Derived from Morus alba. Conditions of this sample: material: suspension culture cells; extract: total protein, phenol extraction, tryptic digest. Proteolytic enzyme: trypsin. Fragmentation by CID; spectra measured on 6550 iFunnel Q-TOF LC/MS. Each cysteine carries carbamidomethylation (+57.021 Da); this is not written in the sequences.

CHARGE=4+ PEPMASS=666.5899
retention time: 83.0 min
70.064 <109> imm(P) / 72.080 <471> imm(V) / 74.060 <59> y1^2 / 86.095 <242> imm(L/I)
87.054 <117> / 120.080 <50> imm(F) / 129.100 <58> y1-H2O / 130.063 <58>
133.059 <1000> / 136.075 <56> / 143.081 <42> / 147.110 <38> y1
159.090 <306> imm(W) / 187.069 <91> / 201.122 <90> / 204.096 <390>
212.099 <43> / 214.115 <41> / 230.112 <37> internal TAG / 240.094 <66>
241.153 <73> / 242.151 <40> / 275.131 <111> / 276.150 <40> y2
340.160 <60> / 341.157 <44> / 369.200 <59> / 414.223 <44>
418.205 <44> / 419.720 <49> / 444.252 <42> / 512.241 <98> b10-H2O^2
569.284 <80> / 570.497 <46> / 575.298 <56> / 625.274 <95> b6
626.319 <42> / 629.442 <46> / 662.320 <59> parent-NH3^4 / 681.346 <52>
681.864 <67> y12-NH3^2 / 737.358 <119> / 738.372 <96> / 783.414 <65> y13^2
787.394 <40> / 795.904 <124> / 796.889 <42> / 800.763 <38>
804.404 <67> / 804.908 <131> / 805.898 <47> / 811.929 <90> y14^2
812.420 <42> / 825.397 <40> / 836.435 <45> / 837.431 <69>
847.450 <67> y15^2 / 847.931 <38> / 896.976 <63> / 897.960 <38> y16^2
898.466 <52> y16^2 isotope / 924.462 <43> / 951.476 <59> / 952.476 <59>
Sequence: GHDMLAPFTAGWQSTDLHPLVIEK
Match confidence: 0.90
Calculated monoisotopic mass: 2662.3214 Da
Error: +3.4 ppm
Explained intensity: 34%
Bond coverage: 7 of 23
Order not shown by the fragments: G1-A6, P7-F8, W12-I22